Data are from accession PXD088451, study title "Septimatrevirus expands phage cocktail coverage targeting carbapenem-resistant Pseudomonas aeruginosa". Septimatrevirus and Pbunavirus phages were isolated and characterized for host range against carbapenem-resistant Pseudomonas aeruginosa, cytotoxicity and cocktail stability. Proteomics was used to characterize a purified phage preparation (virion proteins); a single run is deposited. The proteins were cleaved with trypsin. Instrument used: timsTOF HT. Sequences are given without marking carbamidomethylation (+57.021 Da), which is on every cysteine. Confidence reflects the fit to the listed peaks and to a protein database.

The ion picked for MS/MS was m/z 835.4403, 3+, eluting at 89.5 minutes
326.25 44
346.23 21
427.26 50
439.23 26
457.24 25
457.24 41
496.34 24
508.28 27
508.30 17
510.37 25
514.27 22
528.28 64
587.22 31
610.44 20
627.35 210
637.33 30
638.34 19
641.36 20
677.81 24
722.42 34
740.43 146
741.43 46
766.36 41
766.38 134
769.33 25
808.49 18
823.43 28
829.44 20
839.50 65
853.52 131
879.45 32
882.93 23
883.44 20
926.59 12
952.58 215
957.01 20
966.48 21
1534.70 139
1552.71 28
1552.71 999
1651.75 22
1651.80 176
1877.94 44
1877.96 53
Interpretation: SGAQLAVLLVPTTGDDSIEEYAVR
Confidence: high
Next best: none in contention
Explained intensity: 79%; Bonds covered: 12 of 23; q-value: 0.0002
Peak identities: 439.23 is b5-18; 457.24 is b5; 508.28 is y4; 528.28 is b6; 627.35 is b7; 637.33 is y5; 677.81 is y12(2+); 722.42 is b8-18; 740.43 is b8; 766.38 is y6; 829.44 is parent-18(3+); 853.52 is b9; 879.45 is y7; 882.93 is y16(2+); 952.58 is b10; 966.48 is y8; 1534.70 is y14-18; 1552.71 is y14; 1651.80 is y15; 1877.96 is y17